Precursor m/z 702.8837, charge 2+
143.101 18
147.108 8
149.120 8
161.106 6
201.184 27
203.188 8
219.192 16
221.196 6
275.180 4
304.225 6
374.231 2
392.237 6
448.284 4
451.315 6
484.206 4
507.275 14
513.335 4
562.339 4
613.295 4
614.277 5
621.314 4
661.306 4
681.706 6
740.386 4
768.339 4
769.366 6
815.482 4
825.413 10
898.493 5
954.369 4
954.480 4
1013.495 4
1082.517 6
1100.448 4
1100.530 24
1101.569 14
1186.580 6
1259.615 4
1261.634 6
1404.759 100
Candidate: [+304.2054]-SDNFGEK[+304.2054] - 0.90
Modified residues: an iTRAQ 8-plex tag on the N-terminus and an iTRAQ 8-plex tag on K7
Formula: C47[13C]14H97N15[15N]2O20
Calculated mass: 1403.7506 Da
Precursor error: +1.6 ppm
Explained intensity: 38%
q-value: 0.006
Protein match: Calretinin (CALB2, P22676)
Protein's organism: Homo sapiens
Measured neutral mass: 1403.753 Da
Matched peaks: 392.24 [b1] | 451.32 [y1] | 507.28 [b2] | 621.31 [b3] | 825.41 [b5] | 898.49 [y5] | 1404.76 [precursor]

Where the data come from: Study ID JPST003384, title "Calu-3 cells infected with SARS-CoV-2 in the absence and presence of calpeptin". The sample was prepared from Homo sapiens. Recorded for this sample: strain: Calu-3; material: cells. Digestion of the proteins employed trypsin. Which instrument? TripleTOF 5600.